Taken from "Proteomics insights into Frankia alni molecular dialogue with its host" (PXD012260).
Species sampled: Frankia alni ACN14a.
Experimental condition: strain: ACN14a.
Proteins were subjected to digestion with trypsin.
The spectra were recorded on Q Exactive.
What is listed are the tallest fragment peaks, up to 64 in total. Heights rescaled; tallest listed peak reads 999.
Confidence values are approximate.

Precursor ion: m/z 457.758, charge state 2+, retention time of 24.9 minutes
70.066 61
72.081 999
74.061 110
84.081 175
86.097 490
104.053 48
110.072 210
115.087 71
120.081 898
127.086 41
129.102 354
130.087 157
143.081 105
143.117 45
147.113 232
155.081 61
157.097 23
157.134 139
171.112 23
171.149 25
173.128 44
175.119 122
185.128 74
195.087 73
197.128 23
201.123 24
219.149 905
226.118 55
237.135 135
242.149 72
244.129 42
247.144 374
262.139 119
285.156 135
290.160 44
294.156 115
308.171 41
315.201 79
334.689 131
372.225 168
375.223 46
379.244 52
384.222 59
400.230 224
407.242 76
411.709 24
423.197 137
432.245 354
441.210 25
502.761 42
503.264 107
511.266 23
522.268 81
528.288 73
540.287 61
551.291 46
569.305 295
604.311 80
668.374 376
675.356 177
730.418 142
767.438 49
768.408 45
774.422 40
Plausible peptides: {"FVVHGIDK": "99%"}
PTMs: none
Molecular formula: C43H67N11O11
Calculated mass: 913.5022 Da
Intensity explained: 74%
Backbone bonds with an ion: 7 of 7
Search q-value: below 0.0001
Protein match: Large ribosomal subunit protein uL6 (rplF, Q0RRQ6)
Taxon: Frankia alni
Marked peaks: 72.081 = Imm-V | 84.081 = Imm-K-NH3 | 86.097 = Imm-L/I | 110.072 = Imm-H | 120.081 = Imm-F | 129.102 = y1-H2O+ | 130.087 = y1-NH3+ | 143.117 = internal-GI-CO | 147.113 = y1+ | 171.112 = internal-GI | 195.087 = internal-HG | 219.149 = a2+ | 237.135 = internal-VH | 244.129 = y2-H2O+ | 247.144 = b2+ | 262.139 = y2+ | 285.156 = y5++ | 294.156 = internal-VHG | 308.171 = internal-HGI | 334.689 = y6++ | 375.223 = y3+ | 384.222 = y7++ | 407.242 = internal-VHGI | 423.197 = internal-HGID | 432.245 = y4+ | 540.287 = b5+ | 551.291 = y5-H2O+ | 569.305 = y5+ | 668.374 = y6+ | 767.438 = y7+ | 768.408 = b7+
Apparently also in the isolation window: AAVFQPGAR (2+), giving 143.081 = b2+ | 175.119 = y1+ | 242.149 = b3+ | 400.230 = y4+ | 528.288 = y5+ | 675.356 = y6+ | 774.422 = y7+